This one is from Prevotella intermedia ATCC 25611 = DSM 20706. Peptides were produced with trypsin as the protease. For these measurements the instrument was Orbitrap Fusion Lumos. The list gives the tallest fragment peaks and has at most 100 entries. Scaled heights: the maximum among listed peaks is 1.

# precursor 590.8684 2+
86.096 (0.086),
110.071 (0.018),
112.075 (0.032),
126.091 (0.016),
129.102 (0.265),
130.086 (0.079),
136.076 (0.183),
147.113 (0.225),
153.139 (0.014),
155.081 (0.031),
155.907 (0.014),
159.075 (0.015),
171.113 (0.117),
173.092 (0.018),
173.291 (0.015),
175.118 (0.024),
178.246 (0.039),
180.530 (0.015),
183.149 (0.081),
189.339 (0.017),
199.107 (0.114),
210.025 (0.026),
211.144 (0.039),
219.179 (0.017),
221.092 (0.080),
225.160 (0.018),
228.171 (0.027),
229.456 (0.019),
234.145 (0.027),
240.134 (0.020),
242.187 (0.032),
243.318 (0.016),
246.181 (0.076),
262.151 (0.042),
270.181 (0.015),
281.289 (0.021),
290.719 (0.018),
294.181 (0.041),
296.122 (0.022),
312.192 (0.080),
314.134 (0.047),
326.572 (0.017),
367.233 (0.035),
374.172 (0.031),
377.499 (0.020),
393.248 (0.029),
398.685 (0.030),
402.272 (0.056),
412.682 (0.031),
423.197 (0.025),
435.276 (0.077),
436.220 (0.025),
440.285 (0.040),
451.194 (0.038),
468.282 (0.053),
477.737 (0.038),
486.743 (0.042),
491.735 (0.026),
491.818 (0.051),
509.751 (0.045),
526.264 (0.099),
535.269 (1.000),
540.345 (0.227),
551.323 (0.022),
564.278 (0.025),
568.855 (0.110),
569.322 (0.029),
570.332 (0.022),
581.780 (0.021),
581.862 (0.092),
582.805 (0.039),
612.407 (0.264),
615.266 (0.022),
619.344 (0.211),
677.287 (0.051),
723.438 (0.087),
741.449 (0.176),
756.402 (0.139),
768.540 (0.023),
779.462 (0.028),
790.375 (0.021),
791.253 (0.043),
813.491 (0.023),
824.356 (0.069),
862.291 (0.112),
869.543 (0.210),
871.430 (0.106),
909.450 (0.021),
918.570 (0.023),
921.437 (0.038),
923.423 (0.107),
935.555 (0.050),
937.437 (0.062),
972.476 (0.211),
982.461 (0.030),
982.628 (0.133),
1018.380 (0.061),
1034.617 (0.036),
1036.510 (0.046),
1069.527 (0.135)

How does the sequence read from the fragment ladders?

Charge 2+ and m/z 590.8684 put the neutral mass of the precursor at 1179.722 Da.

y ions in order from the C-terminus, measured from water plus a proton (19.018):
y1 147.113: +128.095 = K
y2 246.181: +99.068 = V
y 402.272: +156.091 = a mass that would fit R, or G + V
y 612.407: +210.135 = a mass that would fit L/I + P
y 741.449: +129.042 = E
y 869.543: +128.094 = K
y 982.628: +113.085 = L/I
Between the last y ion and the whole peptide (MH+): 198.10 = a mass that would fit P + T

The b ladder begins at 1.007 (a proton) and is read from the N-terminus:
b2 199.107: +198.100 = a mass that would fit P + T
b3 312.192: +113.085 = L/I
b4 440.285: +128.093 = K
b 779.462: +339.177 = residues not identified by this step
b 935.555: +156.093 = a mass that would fit R, or G + V
b 1034.617: +99.062 = V
From the final b ion to the whole peptide (MH+ minus water): 128.10 = K

Together the steps give <198.100>LKE<210.135><156.093>VK, with each open stretch written as its mass. Each L may be isoleucine.

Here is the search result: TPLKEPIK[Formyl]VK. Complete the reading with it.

The gap of 198.100 is TP, calculated 198.100.
The gap of 210.135 is PI, calculated 210.137.
The gap of 156.093 is K[Formyl], calculated 156.090.
Whole peptide: calculated 1179.723 Da, measured 1179.722.

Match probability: 90%
Peak assignments: 147.113 y1; 246.181 y2; 402.272 y3; 612.407 y5; 741.449 y6; 869.543 y7; 435.276 y7²⁺; 982.628 y8; 491.818 y8²⁺; 540.345 y9²⁺; 199.107 b2; 312.192 b3; 440.285 b4; 779.462 b7; 935.555 b8; 468.282 b8²⁺; 1034.617 b9; 129.102 y1-H2O; 130.086 y1-NH3; 228.171 y2-H2O; 723.438 y6-H2O; 294.181 b3-H2O; 551.323 b5-H2O; 171.113 a2; 581.862 parent-H2O²⁺; 367.233 int PIK[Formyl]; 86.096 immonium L/I